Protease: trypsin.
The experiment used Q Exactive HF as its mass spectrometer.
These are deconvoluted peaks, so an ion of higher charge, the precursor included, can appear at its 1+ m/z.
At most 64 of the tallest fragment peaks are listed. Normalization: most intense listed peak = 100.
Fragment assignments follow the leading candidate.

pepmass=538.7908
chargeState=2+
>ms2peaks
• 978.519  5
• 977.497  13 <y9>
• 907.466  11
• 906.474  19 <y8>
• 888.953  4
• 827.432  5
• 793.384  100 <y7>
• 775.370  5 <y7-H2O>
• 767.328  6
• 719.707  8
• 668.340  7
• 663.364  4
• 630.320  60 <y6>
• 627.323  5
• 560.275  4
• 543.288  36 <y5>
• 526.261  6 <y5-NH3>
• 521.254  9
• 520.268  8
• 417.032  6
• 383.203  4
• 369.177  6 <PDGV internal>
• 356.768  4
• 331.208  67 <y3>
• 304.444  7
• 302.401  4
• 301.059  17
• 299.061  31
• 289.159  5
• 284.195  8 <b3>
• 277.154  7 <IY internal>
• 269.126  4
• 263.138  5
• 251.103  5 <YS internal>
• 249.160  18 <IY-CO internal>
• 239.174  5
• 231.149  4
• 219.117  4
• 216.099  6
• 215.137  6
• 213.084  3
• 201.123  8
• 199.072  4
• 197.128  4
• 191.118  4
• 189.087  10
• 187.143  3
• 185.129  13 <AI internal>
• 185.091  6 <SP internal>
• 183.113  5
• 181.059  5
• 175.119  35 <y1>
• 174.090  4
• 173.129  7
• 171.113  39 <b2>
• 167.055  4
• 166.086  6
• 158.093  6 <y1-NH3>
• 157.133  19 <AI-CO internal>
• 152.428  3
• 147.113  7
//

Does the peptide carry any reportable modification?
No.

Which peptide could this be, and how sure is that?
#1 VAIYSPDGVR [high, 99%]

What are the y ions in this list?
y1, y3, y5, y6, y7, y8 and y9.